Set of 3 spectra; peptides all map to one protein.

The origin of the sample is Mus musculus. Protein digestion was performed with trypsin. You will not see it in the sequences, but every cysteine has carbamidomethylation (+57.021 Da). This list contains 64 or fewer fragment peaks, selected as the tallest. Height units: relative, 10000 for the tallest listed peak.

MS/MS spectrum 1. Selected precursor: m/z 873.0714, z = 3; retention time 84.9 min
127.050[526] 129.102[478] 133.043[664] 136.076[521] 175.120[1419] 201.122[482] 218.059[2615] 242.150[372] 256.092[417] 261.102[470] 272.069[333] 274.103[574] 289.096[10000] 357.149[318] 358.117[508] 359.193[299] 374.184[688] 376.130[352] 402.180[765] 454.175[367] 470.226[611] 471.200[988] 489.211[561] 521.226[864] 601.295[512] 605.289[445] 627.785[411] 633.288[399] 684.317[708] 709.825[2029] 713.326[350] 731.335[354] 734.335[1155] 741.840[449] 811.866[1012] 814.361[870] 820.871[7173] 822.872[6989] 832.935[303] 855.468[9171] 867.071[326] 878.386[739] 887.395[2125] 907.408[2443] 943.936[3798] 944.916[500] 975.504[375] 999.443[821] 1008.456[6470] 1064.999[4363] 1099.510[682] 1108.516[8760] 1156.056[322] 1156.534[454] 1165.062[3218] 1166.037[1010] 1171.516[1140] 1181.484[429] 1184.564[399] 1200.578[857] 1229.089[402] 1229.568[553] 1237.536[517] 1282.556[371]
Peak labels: 133.043 a1; 175.120 y1; 201.122 LS internal; 218.059 b2; 242.150 GAL internal; 261.102 a3; 289.096 b3; 374.184 a4; 402.180 b4; 471.200 b5-18; 489.211 b5; 601.295 y11(2+); 709.825 y13(2+); 713.326 b7-18; 731.335 b7; 814.361 y15-17(2+); 822.872 y15(2+); 867.071 parent-18(3+); 878.386 y16-18(2+); 887.395 y16(2+); 943.936 y17(2+); 975.504 y9; 999.443 y18-18(2+); 1008.456 y18(2+); 1064.999 y19(2+); 1099.510 y20-18(2+); 1108.516 y20(2+); 1156.056 y21-18(2+); 1156.534 y21-17(2+); 1165.062 y21(2+); 1184.564 y11-17; 1200.578 y22(2+); 1229.089 y23(2+)
Possible peptides:
- CGALSLELEPEGCPENTGTSPSRR 99%

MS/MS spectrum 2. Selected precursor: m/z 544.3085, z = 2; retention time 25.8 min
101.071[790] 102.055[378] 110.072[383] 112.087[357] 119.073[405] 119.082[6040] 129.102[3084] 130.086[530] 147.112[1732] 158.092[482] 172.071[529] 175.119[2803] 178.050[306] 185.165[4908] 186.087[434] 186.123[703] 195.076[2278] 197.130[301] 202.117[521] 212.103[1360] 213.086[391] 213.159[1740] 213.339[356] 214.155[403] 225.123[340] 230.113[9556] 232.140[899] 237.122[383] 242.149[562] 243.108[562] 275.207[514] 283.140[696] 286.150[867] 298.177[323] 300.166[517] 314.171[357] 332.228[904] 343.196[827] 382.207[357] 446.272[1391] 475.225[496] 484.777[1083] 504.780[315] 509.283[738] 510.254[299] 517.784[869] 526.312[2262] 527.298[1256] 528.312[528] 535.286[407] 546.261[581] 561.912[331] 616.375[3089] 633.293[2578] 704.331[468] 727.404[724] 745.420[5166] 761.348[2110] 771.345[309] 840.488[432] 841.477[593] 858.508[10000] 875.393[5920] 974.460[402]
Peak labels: 101.071 Q immonium; 102.055 E immonium; 129.102 y1-18; 130.086 y1-17; 147.112 y1; 172.071 NG internal; 186.123 GK internal; 202.117 a2; 212.103 b2-18; 213.086 b2-17; 214.155 QL-28 internal; 230.113 b2; 242.149 QL internal; 275.207 y2; 300.166 NGK internal; 314.171 LEA internal; 332.228 y3; 343.196 b3; 446.272 y4; 484.777 y9-18(2+); 528.312 y5-17; 616.375 y6; 727.404 y7-18; 745.420 y7; 840.488 y8-18; 841.477 y8-17; 858.508 y8
Possible peptides:
- TQLEAVNGKK 99%
Likely also present: LVNGASANEGR, 2+, precursor 544.28. Ions: 175.119 y1; 213.159 b2; 232.140 y2; 475.225 y4; 546.261 y5; 633.293 y6; 704.331 y7; 761.348 y8; 875.393 y9; 974.460 y10

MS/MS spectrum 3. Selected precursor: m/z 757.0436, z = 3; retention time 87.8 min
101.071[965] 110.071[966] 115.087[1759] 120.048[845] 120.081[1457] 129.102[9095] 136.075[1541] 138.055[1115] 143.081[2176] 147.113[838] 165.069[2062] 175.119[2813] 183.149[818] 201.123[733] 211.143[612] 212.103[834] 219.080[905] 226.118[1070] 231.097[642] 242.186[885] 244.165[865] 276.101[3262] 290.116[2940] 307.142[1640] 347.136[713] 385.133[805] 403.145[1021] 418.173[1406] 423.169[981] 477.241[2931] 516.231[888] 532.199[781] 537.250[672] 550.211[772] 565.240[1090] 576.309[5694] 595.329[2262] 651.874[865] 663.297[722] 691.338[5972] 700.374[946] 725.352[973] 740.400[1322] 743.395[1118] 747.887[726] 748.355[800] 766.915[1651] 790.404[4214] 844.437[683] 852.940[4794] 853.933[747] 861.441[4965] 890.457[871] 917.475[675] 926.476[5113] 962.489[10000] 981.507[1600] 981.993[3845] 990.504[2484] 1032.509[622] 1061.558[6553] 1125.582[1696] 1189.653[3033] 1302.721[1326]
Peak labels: 101.071 Q immonium; 115.087 a2; 120.081 F immonium; 143.081 b2; 175.119 y1; 201.123 VT internal; 219.080 AM[Oxidation] internal; 226.118 b3-64; 231.097 TE internal; 242.186 IK internal; 276.101 M[Oxidation]Q internal; 290.116 b3; 347.136 AM[Oxidation]Q internal; 403.145 GDTE internal; 418.173 b4; 423.169 M[Oxidation]QF internal; 477.241 y4; 537.250 a5; 565.240 b5; 576.309 y5; 595.329 y11(2+); 651.874 y12(2+); 691.338 y6; 766.915 y14(2+); 790.404 y7; 852.940 y16(2+); 861.441 y8; 917.475 y17-18(2+); 926.476 y17(2+); 962.489 y9; 981.507 y18-18(2+); 990.504 y18(2+); 1061.558 y10; 1189.653 y11
Possible peptides:
- AAM[Oxidation]QFGDTEIKVTAVDVSTNR 99%

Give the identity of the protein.
Heat shock 70 kDa protein 12B (Hspa12b, Q9CZJ2).

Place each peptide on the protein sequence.
TQLEAVNGKK (157-166), CGALSLELEPEGCPENTGTSPSRR (627-650), AAMQFGDTEIKVTAVDVSTNR (654-674).

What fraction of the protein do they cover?
55 of 685 amino acid residues (8%).